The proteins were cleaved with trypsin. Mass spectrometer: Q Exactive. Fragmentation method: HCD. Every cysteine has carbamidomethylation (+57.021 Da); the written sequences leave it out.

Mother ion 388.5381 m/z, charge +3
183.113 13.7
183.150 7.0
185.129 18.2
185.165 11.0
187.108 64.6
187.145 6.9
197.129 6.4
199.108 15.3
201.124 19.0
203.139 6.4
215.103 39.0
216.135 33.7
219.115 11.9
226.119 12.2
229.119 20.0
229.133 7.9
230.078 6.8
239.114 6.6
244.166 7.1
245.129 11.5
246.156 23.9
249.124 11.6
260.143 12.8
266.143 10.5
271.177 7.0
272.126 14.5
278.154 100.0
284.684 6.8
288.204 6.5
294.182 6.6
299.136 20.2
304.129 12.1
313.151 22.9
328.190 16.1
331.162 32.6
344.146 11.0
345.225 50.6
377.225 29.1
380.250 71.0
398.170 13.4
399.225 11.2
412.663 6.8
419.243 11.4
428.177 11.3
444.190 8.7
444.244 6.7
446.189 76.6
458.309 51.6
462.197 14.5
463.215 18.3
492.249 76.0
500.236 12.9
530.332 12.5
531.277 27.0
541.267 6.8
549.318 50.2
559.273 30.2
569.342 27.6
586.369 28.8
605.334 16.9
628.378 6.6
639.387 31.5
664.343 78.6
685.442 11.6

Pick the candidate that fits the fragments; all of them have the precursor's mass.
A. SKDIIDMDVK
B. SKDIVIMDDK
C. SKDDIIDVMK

SKDDIIDVMK, listed as C.

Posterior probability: 99%
Peak assignments:
* 199.11 = b2-NH3
* 216.14 = b2
* 260.14 = y2-H2O
* 278.15 = y2
* 313.15 = b3-H2O
* 328.19 = internal-IDV
* 331.16 = b3
* 344.15 = internal-DDI
* 377.23 = y3
* 428.18 = b4-H2O
* 446.19 = b4
* 492.25 = y4
* 531.28 = a5
* 541.27 = b5-H2O
* 559.27 = b5
* 605.33 = y5